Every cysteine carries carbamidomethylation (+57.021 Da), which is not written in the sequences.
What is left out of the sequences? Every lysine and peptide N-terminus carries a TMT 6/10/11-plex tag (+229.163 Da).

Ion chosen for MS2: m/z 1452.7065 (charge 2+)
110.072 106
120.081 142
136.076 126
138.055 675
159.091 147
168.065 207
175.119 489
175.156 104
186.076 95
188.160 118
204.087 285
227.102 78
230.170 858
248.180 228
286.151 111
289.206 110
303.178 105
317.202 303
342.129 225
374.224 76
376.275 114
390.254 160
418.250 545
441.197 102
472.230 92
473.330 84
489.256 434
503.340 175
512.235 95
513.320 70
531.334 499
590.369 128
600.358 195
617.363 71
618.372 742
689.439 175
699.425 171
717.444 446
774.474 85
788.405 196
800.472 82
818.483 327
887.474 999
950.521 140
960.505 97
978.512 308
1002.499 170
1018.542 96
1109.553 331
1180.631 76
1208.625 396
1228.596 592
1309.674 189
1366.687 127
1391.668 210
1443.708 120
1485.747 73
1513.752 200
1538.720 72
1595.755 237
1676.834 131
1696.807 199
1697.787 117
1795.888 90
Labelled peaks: F immonium = 120.081, Y immonium = 136.076, W immonium = 159.091, y1 = 175.119, int(PE) = 227.102, intact tag = 230.170, y2-NH3 = 286.151, a1 = 289.206, y2 = 303.178, b1 = 317.202, int(PED) = 342.129, a2 = 390.254, b2 = 418.250, int(PEDV) = 441.197, y3-NH3 = 472.230, y3 = 489.256, a3 = 503.340, int(PEDVA) = 512.235, b3-H2O = 513.320, b3 = 531.334, a4 = 590.369, b4-H2O = 600.358, b4 = 618.372, b5-H2O = 699.425, y6 = 788.405, b6-H2O = 800.472, b6 = 818.483, y7 = 887.474, a7 = 950.521, b7-H2O = 960.505, b7 = 978.512, y8 = 1002.499, b8 = 1109.553, a9 = 1180.631, b9 = 1208.625, y10 = 1228.596, b10 = 1309.674, b11 = 1366.687, y11 = 1391.668, p-H2O²⁺ = 1443.708, b12 = 1513.752, y12 = 1538.720, y13 = 1595.755, b13 = 1676.834, y14 = 1696.807
Putative peptide: STLSVTCMVTGFYPEDVAVEWQR
P(correct): 0.99
Formula: C126[13C]4H199N30[15N]O40S2 | Calculated monoisotopic mass: 2903.4037 Da | Error: -1.8 ppm | Matched intensity: 78% | Cleavages seen: 18 of 22 | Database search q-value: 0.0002 | Observed mass: 2903.398 Da

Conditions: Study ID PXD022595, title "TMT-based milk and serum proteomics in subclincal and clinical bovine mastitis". Origin (species): Bos taurus. Experimental condition: material: serum. The proteins had been digested by trypsin. Data were collected on Q Exactive.